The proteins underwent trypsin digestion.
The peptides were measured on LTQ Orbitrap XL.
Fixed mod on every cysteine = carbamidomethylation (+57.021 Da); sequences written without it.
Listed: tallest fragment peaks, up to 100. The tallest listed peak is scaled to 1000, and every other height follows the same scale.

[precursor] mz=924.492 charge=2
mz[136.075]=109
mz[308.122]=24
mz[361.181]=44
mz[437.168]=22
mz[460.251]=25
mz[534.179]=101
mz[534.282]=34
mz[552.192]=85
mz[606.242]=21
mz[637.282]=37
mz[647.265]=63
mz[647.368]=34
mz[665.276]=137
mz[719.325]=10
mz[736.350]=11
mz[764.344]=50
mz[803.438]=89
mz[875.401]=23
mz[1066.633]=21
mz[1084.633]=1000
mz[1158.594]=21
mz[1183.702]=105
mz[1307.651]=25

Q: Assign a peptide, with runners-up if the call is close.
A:
* SGYEDLVPAGIVLTGGTAK [strong]

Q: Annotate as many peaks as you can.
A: 136.075: immonium Y, 308.122: b(3), 437.168: b(4), 534.179: b(5)-H2O, 534.282: y(6), 552.192: b(5), 637.282: a(6), 647.265: b(6)-H2O, 647.368: y(7), 665.276: b(6), 736.350: a(7), 764.344: b(7), 1084.633: y(12), 1183.702: y(13)

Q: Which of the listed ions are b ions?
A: b3, b4, b5, b6 and b7.

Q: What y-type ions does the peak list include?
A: y6, y7, y12 and y13.